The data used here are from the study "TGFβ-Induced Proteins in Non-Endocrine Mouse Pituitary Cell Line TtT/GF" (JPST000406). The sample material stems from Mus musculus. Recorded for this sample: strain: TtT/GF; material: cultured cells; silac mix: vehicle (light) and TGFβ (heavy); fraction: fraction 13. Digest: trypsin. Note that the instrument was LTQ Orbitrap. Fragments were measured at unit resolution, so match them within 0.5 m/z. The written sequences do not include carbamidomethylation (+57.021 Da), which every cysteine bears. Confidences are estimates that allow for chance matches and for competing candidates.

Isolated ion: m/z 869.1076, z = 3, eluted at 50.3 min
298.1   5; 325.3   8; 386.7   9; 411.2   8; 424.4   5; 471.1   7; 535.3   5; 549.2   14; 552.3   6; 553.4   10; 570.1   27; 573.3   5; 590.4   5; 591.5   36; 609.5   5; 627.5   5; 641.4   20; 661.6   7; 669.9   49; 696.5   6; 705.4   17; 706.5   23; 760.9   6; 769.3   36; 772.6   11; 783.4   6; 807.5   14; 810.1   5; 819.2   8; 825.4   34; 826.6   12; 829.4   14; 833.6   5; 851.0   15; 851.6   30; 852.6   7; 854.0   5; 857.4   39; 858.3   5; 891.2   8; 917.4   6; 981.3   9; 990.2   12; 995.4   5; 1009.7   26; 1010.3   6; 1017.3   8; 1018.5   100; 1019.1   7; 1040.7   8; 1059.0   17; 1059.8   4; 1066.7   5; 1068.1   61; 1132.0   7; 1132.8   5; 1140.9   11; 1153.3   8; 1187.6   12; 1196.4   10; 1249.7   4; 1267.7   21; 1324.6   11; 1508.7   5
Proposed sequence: GENGIVGPTGSVGAAGPSGPNGPPGPVGSR[Label:13C(6)]
Match confidence: 99%
Elemental formula: C103[13C]6H175N35O39 | Theoretical neutral mass: 2604.2988 Da | Error: +0.8 ppm | Residues whose order the peaks leave open: G1-N3, G4-I5, P8-T9, G10-S11, G13-A14, P17-S18, P20-N21, P23-P26, G28-R30
Assigned peaks:
y3 325.3
y8++ 386.7
y4 424.4
b5 471.1
y12++ 549.2
b6-H2O 552.3
b6 570.1
b7 627.5
y14++ 641.4
y15++ 669.9
y16++ 705.4
y18++ 769.3
y8 772.6
b19++ 783.4
b9-H2O 807.5
y19++ 819.2
b9 825.4
y9 829.4
y21++ 891.2
b22++ 917.4
y23-H2O++ or y23-NH3++ 981.3
y23++ 990.2
y24-H2O++ 1009.7
y24++ 1018.5
y11 1040.7
y25-H2O++ 1059.0
y25++ 1068.1
b27-H2O++ 1132.0
b27++ 1140.9
y27++ 1153.3
b14 1196.4
b15 1267.7
b16 1324.6
b18 1508.7